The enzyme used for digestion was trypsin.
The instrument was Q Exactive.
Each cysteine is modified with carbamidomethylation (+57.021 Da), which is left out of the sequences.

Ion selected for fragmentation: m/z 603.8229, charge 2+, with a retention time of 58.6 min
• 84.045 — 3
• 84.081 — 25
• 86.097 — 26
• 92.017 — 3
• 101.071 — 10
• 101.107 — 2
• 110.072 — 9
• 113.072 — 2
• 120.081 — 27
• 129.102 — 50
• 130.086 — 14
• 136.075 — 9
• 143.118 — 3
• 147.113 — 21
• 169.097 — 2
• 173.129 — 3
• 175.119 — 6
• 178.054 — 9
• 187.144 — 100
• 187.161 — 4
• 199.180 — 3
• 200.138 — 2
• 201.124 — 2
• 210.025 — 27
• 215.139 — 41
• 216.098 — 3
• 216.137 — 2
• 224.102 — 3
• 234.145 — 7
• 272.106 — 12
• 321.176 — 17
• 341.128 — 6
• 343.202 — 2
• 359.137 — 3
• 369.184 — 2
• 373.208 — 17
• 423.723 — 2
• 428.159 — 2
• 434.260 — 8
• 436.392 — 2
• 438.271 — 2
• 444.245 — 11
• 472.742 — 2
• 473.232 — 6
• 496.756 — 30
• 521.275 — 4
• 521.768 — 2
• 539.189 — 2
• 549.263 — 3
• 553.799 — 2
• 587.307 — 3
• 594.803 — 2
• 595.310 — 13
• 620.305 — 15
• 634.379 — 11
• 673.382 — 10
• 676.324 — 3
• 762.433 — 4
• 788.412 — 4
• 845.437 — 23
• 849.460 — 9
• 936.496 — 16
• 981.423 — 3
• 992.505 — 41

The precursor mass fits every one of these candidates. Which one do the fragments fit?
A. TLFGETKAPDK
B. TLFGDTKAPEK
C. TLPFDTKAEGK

Pick B, TLFGDTKAPEK. Compare the matched b and y ions: 6 for A, 9 for B and 4 for C.

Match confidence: 0.99
Marked peaks: 187.14: a_2, 129.10: y_1-H2O, 992.51: y_9, 215.14: b_2, 496.76: y_9++, 120.08: immonium F, 86.10: immonium L/I, 84.08: immonium K-NH3, 845.44: y_8, 147.11: y_1, 373.21: y_3, 130.09: y_1-NH3, 595.31: parent-NH3++, 444.25: y_4, 673.38: y_6, 788.41: y_7, 84.05: immonium E-H2O, 101.11: immonium K, 169.10: AP internal, 521.77: b_10-H2O++, 200.14: KA internal